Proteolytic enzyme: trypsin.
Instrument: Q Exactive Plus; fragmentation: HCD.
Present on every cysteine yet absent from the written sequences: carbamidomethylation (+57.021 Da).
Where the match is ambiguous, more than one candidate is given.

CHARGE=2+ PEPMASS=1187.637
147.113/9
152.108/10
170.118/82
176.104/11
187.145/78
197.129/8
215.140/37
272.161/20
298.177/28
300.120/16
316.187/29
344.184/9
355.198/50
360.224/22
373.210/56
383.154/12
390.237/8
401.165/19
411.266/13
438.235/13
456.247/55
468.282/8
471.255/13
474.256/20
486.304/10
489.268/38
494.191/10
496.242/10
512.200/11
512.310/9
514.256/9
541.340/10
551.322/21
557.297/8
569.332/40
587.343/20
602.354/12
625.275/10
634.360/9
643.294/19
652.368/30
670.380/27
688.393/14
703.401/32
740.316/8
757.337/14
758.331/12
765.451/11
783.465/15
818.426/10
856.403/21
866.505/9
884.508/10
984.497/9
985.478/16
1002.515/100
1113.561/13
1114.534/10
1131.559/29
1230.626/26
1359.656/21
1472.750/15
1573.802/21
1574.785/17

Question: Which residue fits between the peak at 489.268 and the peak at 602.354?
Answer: That is a gap of 113.086, so it matches leucine or isoleucine (L/I) (residue mass 113.084).

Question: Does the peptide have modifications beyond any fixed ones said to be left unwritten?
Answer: Yes, the peptide is modified: hydroxyisobutyrylation on K5.

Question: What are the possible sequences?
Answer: TLTGK[hydroxyisobutyryl]TITLEVEPSDTIENVK (0.90)

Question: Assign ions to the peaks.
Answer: 147.11 y1 +K, 360.22 y3 +NV, 489.27 y4 +E, 602.35 y5 +I, 703.40 y6 +T, 818.43 y7 +D, 1002.52 y9 +PS, 1131.56 y10 +E, 1230.63 y11 +V, 1472.75 y13 +LE, 1573.80 y14 +T, 215.14 b2 +TL, 316.19 b3 +T, 373.21 b4 +G, 587.34 b5 +K[hydroxyisobutyryl], 688.39 b6 +T, 471.26 y4-H2O, 984.50 y9-H2O, 1114.53 y10-NH3, 197.13 b2-H2O, 298.18 b3-H2O, 355.20 b4-H2O, 569.33 b5-H2O, 670.38 b6-H2O, 783.47 b7-H2O, 884.51 b8-H2O, 187.15 a2, 272.16 int GK[hydroxyisobutyryl], 300.12 int PSD, 344.18 int TLE, 401.17 int PSDT, 456.25 int IENV, 474.26 int TGK[hydroxyisobutyryl]T, 514.26 int PSDTI, 643.29 int PSDTIE